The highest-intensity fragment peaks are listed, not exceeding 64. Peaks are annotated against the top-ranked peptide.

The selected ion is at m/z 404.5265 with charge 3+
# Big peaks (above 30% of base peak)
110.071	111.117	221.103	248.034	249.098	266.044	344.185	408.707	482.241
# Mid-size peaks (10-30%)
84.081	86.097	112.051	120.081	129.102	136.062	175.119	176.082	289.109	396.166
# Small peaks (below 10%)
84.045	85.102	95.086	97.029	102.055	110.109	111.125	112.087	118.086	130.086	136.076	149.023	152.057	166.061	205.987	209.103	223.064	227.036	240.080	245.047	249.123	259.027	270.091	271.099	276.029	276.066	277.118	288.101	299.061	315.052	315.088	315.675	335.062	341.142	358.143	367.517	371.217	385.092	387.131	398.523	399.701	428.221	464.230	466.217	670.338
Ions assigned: y1 175.119, y7^2 315.675, y8^2 344.185, y9^2 408.707, y10^2 482.241, y11^3 367.517, b2 249.098, b3 396.166, y3-NH3 371.217, y8-NH3 670.338, y9-H2O^2 399.701, a1 84.045, a2 221.103, precursor-H2O^3 398.523, internal FE-CO 249.123, internal FE 277.118, immonium E 102.055, immonium H 110.071, immonium R-NH3 112.087, immonium F 120.081
Top candidate: [-17.0265]-QHFEGGGGAGRR
Reliability: probable, 90%
Monoisotopic mass: 1210.5592 Da
Mass error: -1.2 ppm
Matched intensity: 49%
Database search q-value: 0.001
Protein: ATP phosphoribosyltransferase regulatory subunit (CCNA_03627, A0A0H3CDV1)
Position in protein: 84-95
Organism: Caulobacter vibrioides
Neutral mass: 1210.558 Da
Order not fixed by the main ion series: G6-R11

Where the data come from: Sample from Caulobacter vibrioides NA1000. Cells lysed by pressure disruption, TCA/acetone protein precipitation, Lys-C/trypsin digestion, SCX fractionation, Fe-IMAC phosphopeptide enrichment; nano-LC C18 reversed phase, Q Exactive data-dependent MS/MS, positive mode. The sample: strain: NA1000; material: cells; genotype: wild type; time: exponential phase; medium: PYE; extract: SCX fraction, IMAC phosphopeptide enrichment. Enzyme: trypsin. The instrument was Q Exactive, and the fragmentation method was HCD.